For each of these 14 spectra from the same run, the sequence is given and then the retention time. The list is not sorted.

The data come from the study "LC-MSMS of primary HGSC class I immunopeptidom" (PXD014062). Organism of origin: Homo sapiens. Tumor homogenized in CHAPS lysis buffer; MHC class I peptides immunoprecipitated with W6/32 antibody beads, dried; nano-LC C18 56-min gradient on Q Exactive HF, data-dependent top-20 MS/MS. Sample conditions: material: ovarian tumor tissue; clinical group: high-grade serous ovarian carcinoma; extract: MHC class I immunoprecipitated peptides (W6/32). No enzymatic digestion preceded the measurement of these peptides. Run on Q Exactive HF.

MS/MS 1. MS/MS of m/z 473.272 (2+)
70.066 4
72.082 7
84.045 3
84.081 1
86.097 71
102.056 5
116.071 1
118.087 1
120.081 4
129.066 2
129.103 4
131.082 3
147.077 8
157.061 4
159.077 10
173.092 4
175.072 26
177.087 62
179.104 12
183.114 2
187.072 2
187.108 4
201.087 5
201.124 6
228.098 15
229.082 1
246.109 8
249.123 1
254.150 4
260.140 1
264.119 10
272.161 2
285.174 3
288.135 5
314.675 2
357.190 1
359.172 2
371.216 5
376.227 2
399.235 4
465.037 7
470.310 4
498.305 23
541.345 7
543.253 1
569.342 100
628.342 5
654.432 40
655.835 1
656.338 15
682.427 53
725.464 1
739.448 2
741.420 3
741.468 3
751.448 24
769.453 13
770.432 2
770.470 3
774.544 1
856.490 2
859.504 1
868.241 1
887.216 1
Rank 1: REIVAISSA
Estimated confidence: secure, 99%
Alternative assignments: none
Marked peaks:
177.087: y2
264.119: y3
399.235: b3
498.305: b4
569.342: b5
285.174: b5^2+
682.427: b6
769.453: b7
856.490: b8
159.077: y2-H2O
246.109: y3-H2O
751.448: b7-H2O
376.227: b7-H2O^2+
470.310: a4
541.345: a5
654.432: a6
741.468: a7
147.077: internal SS-CO
157.061: internal SS-H2O
175.072: internal SS
183.114: internal IS-H2O
201.124: internal IS
254.150: internal AIS-H2O
272.161: internal AIS
72.082: imm. V
84.045: imm. E-H2O
86.097: imm. L/I
102.056: imm. E
Retention time: 49.3 min

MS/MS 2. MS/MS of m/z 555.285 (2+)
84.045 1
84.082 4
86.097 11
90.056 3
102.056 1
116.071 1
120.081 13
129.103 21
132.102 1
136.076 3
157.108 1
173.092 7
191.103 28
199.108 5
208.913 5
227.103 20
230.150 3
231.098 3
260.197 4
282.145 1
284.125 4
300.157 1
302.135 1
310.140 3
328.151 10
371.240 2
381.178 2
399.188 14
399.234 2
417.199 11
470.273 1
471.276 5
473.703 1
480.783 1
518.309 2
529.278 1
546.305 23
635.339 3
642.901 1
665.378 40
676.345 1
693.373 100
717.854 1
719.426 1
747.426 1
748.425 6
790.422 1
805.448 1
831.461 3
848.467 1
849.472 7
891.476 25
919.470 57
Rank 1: REIFFPETA
Estimated confidence: secure, 99%
Alternative assignments: none
Marked peaks:
90.056: y1
191.103: y2
417.199: y4
399.234: b3
546.305: b4
693.373: b5
790.422: b6
919.470: b7
173.092: y2-H2O
302.135: y3-H2O
399.188: y4-H2O
529.278: b4-NH3
676.345: b5-NH3
371.240: a3
518.309: a4
665.378: a5
891.476: a7
199.108: internal PE-CO
227.103: internal PE
231.098: internal ET
310.140: internal PET-H2O
328.151: internal PET
84.045: imm. E-H2O
86.097: imm. L/I
102.056: imm. E
120.081: imm. F
Retention time: 76.5 min

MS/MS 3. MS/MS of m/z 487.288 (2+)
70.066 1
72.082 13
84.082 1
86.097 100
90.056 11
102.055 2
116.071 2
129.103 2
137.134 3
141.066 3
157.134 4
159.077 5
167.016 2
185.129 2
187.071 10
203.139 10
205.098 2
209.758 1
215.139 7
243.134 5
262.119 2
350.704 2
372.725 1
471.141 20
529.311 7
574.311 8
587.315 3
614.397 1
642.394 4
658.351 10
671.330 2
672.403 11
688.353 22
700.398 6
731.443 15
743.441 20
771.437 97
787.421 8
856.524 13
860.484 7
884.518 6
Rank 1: IESRTLAIA
Estimated confidence: secure, 99%
Alternative assignments: none
Marked peaks:
90.056: y1
203.139: y2
731.443: y7
860.484: y8
243.134: b2
587.315: b5
700.398: b6
350.704: b6^2+
771.437: b7
884.518: b8
185.129: y2-H2O
215.139: a2
672.403: a6
743.441: a7
856.524: a8
86.097: imm. L/I
102.055: imm. E
Retention time: 52.6 min

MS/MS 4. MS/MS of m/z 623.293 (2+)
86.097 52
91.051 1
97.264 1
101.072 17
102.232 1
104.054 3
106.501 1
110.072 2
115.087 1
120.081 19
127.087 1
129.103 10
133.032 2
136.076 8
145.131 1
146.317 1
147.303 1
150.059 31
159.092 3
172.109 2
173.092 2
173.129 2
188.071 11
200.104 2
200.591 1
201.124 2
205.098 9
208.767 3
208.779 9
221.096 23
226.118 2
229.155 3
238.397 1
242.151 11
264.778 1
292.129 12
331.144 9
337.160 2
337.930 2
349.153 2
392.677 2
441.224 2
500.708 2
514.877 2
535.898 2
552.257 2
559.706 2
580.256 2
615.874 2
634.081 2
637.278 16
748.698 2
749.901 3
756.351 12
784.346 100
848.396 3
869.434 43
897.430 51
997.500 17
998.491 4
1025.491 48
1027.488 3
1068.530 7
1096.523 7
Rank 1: REYMGFIQAM
Estimated confidence: secure, 99%
Alternative assignments: none
Marked peaks:
150.059: y1
221.096: y2
349.153: y3
580.256: b4
637.278: b5
784.346: b6
392.677: b6^2+
897.430: b7
1025.491: b8
1096.523: b9
331.144: y3-H2O
756.351: a6
869.434: a7
997.500: a8
1068.530: a9
172.109: internal QA-CO
200.104: internal QA
205.098: internal GF
242.151: internal IQ
86.097: imm. L/I
101.072: imm. Q
104.054: imm. M
120.081: imm. F
136.076: imm. Y
Retention time: 91.1 min

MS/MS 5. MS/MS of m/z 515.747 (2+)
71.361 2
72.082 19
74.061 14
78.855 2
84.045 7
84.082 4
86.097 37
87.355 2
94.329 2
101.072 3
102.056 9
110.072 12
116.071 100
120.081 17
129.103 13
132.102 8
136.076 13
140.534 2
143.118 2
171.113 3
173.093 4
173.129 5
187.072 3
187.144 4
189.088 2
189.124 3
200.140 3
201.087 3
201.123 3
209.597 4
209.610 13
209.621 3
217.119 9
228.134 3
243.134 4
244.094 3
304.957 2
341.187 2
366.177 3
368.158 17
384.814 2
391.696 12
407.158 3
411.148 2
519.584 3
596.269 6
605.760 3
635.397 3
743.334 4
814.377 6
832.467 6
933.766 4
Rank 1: TEHIDFATP
Estimated confidence: secure, 99%
Alternative assignments: none
Marked peaks:
116.071: y1
217.119: y2
368.158: b3
596.269: b5
743.334: b6
814.377: b7
391.696: y7-H2O^2+
74.061: a1
173.093: internal AT
366.177: internal HID
84.045: imm. E-H2O
86.097: imm. L/I
102.056: imm. E
110.072: imm. H
120.081: imm. F
Retention time: 62.5 min

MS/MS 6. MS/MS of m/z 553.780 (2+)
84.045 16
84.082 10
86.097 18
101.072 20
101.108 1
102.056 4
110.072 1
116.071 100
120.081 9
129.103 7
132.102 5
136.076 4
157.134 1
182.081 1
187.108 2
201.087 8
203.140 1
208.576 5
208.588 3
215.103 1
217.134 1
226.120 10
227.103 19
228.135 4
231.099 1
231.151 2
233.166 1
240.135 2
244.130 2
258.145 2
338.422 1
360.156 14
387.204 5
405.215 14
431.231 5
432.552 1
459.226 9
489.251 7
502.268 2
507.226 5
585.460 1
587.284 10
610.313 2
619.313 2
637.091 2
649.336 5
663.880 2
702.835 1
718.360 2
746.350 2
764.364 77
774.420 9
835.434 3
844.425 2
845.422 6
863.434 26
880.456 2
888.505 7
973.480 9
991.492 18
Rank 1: KEFPFDVQP
Estimated confidence: secure, 99%
Alternative assignments: none
Marked peaks:
116.071: y1
244.130: y2
258.145: b2
405.215: b3
502.268: b4
649.336: b5
764.364: b6
863.434: b7
991.492: b8
226.120: y2-H2O
227.103: y2-NH3
587.284: y5-H2O
240.135: b2-H2O
387.204: b3-H2O
746.350: b6-H2O
845.422: b7-H2O
973.480: b8-H2O
101.108: a1
835.434: a7
187.108: internal DV-CO
215.103: internal DV
228.135: internal VQ
360.156: internal PFD
459.226: internal PFDV
507.226: internal FPFD
84.045: imm. E-H2O
84.082: imm. K-NH3
101.072: imm. Q
102.056: imm. E
120.081: imm. F
Retention time: 83.4 min

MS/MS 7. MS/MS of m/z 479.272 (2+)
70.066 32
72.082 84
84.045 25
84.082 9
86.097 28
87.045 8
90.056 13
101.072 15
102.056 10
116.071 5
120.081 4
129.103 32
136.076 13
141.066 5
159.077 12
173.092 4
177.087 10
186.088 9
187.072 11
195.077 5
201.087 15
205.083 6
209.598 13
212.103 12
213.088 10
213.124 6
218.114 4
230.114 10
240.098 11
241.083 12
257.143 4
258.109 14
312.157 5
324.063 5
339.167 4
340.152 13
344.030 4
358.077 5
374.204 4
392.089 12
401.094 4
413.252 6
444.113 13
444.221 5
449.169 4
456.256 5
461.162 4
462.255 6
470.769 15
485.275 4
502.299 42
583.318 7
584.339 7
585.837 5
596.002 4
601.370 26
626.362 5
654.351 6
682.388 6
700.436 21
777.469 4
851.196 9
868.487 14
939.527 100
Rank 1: QEVVKVGQA
Estimated confidence: secure, 99%
Alternative assignments: none
Marked peaks:
90.056: y1
218.114: y2
374.204: y4
502.299: y5
601.370: y6
700.436: y7
258.109: b2
584.339: b5
868.487: b8
201.087: y2-NH3
485.275: y5-NH3
240.098: b2-H2O
241.083: b2-NH3
339.167: b3-H2O
340.152: b3-NH3
101.072: a1
230.114: a2
413.252: internal KVGQ
72.082: imm. V
84.045: imm. E-H2O
84.082: imm. K-NH3
102.056: imm. E
Retention time: 32.7 min

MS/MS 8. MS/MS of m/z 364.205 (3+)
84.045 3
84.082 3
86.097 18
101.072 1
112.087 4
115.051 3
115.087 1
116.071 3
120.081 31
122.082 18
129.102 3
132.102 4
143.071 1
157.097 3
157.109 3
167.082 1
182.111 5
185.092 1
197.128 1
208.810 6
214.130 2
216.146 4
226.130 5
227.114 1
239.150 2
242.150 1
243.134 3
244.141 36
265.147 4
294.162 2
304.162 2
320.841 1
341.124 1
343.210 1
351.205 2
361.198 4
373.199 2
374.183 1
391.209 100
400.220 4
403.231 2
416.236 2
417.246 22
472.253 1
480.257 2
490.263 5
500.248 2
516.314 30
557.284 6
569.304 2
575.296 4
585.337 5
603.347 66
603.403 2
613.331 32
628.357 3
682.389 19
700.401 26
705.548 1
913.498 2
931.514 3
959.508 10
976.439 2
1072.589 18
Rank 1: RSFPSVREL
Estimated confidence: secure, 99%
Alternative assignments: none
Marked peaks:
132.102: y1
417.246: y3
516.314: y4
603.347: y5
700.401: y6
244.141: b2
391.209: b3
575.296: b5
959.508: b8
480.257: b8^2+
243.134: y2-H2O
400.220: y3-NH3
585.337: y5-H2O
682.389: y6-H2O
226.130: b2-H2O
227.114: b2-NH3
373.199: b3-H2O
374.183: b3-NH3
557.284: b5-H2O
216.146: a2
931.514: a8
157.097: internal PS-CO
167.082: internal PS-H2O
185.092: internal PS
343.210: internal SVR
472.253: internal SVRE
569.304: internal PSVRE
84.045: imm. E-H2O
86.097: imm. L/I
112.087: imm. R-NH3
120.081: imm. F
Retention time: 62.0 min

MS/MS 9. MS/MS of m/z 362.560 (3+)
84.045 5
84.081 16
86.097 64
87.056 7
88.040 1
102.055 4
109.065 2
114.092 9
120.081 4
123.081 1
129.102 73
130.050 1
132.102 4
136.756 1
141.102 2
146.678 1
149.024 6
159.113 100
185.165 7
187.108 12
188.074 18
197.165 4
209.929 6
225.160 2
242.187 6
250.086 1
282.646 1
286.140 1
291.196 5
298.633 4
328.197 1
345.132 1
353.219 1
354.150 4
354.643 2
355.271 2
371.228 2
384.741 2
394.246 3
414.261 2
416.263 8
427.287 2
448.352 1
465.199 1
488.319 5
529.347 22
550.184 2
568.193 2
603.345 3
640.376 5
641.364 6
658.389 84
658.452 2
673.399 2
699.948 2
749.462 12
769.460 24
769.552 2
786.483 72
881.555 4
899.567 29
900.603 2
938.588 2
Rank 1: SVIKELRQL
Estimated confidence: secure, 99%
Alternative assignments: none
Marked peaks:
132.102: y1
416.263: y3
529.347: y4
658.389: y5
786.483: y6
899.567: y7
187.108: b2
114.092: y1-H2O
640.376: y5-H2O
641.364: y5-NH3
769.460: y6-NH3
384.741: y6-H2O^2+
881.555: y7-H2O
159.113: a2
242.187: internal IK
353.219: internal IKE-H2O
371.228: internal IKE
84.045: imm. E-H2O
84.081: imm. K-NH3
86.097: imm. L/I
102.055: imm. E
Retention time: 69.6 min

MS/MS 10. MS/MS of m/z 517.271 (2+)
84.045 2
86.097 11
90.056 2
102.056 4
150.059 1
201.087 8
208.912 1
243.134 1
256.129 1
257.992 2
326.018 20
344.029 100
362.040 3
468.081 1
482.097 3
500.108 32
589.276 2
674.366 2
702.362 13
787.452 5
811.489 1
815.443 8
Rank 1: TERAMLIEA
Estimated confidence: secure, 99%
Alternative assignments: none
Marked peaks:
90.056: y1
589.276: b5
702.362: b6
815.443: b7
201.087: y2-H2O
674.366: a6
787.452: a7
84.045: imm. E-H2O
86.097: imm. L/I
102.056: imm. E
Retention time: 61.3 min

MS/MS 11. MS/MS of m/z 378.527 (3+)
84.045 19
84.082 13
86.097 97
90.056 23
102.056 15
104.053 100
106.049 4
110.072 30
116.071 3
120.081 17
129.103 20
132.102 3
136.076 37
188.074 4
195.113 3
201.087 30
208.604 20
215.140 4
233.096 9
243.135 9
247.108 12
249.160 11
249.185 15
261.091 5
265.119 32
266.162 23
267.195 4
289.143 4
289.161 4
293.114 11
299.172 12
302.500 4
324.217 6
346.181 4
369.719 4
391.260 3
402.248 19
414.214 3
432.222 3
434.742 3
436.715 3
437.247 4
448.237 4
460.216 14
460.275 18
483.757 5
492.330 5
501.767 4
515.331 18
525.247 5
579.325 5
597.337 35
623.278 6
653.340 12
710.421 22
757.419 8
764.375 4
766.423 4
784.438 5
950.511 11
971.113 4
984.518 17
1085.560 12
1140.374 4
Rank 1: MEYIHKIEA
Estimated confidence: secure, 99%
Alternative assignments: none
Marked peaks:
90.056: y1
460.275: y4
597.337: y5
299.172: y5^2+
710.421: y6
437.247: y7^2+
501.767: y8^2+
261.091: b2
201.087: y2-H2O
579.325: y5-H2O
984.518: y8-H2O
233.096: a2
215.140: internal IE-CO
243.135: internal IE
265.119: internal EY-CO
266.162: internal HK
293.114: internal EY
414.214: internal YIH
492.330: internal IHKI
84.045: imm. E-H2O
84.082: imm. K-NH3
86.097: imm. L/I
102.056: imm. E
104.053: imm. M
110.072: imm. H
136.076: imm. Y
Retention time: 51.8 min

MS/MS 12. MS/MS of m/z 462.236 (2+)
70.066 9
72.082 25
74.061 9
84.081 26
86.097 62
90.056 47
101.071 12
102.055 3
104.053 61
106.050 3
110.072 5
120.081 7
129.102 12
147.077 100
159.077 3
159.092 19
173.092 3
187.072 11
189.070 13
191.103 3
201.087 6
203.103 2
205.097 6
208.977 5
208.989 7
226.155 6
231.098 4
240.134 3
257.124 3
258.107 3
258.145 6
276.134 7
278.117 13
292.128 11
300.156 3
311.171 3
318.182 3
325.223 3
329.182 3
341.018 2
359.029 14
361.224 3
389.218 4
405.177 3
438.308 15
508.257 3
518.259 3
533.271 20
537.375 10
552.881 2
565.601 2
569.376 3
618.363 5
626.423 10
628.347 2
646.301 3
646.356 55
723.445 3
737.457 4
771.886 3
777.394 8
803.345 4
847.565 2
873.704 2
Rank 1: KEAGFLMGA
Estimated confidence: secure, 99%
Alternative assignments: none
Marked peaks:
90.056: y1
147.077: y2
278.117: y3
258.145: b2
329.182: b3
533.271: b5
646.356: b6
777.394: b7
240.134: b2-H2O
311.171: b3-H2O
628.347: b6-H2O
618.363: a6
173.092: internal EA-CO
189.070: internal MG
201.087: internal EA
205.097: internal GF
258.107: internal EAG
276.134: internal AGF
318.182: internal GFL
389.218: internal AGFL
405.177: internal EAGF
84.081: imm. K-NH3
86.097: imm. L/I
102.055: imm. E
104.053: imm. M
120.081: imm. F
Retention time: 70.0 min

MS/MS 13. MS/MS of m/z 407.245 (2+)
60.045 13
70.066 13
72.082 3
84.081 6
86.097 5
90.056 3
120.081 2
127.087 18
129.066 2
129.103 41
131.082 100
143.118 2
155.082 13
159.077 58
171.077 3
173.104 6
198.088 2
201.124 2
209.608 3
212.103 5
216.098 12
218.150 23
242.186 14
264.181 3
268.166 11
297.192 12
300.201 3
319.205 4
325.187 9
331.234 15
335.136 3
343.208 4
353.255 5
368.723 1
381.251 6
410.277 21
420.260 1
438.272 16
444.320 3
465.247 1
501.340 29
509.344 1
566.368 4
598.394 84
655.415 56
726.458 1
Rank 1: SAGPGLLKA
Estimated confidence: secure, 99%
Alternative assignments: none
Marked peaks:
90.056: y1
218.150: y2
331.234: y3
444.320: y4
501.340: y5
598.394: y6
655.415: y7
726.458: y8
159.077: b2
216.098: b3
201.124: y2-NH3
198.088: b3-H2O
465.247: b6-H2O
60.045: a1
131.082: a2
127.087: internal GP-CO
129.066: internal AG
155.082: internal GP
212.103: internal GPG
242.186: internal LK
268.166: internal PGL
325.187: internal GPGL
381.251: internal PGLL
509.344: internal PGLLK
70.066: imm. P
84.081: imm. K-NH3
86.097: imm. L/I
Retention time: 49.9 min

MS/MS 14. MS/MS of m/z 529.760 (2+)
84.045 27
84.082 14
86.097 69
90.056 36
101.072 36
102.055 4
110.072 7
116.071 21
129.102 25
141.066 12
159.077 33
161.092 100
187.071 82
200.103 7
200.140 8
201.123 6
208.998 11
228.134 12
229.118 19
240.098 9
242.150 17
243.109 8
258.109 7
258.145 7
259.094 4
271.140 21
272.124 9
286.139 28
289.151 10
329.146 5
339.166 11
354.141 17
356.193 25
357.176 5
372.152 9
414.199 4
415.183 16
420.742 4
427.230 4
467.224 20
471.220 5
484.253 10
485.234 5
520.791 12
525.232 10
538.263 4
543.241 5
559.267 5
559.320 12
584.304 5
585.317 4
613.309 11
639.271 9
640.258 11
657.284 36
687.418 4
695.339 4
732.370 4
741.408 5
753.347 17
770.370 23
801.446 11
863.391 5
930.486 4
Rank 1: GEVEQNLQAA
Estimated confidence: secure, 99%
Alternative assignments: none
Marked peaks:
90.056: y1
161.092: y2
289.151: y3
187.071: b2
286.139: b3
415.183: b4
543.241: b5
657.284: b6
770.370: b7
271.140: y3-H2O
272.124: y3-NH3
525.232: b5-H2O
639.271: b6-H2O
640.258: b6-NH3
753.347: b7-NH3
159.077: a2
258.145: a3
200.103: internal QA
200.140: internal NL-CO
201.123: internal EV-CO
228.134: internal NL
229.118: internal EV
240.098: internal EQ-H2O
242.150: internal LQ
243.109: internal QN
258.109: internal EQ
339.166: internal VEQ-H2O
354.141: internal EQN-H2O
356.193: internal QNL
357.176: internal VEQ
372.152: internal EQN
427.230: internal NLQA
471.220: internal VEQN
484.253: internal QNLQ
485.234: internal EQNL
84.045: imm. E-H2O
86.097: imm. L/I
101.072: imm. Q
102.055: imm. E
Retention time: 39.3 min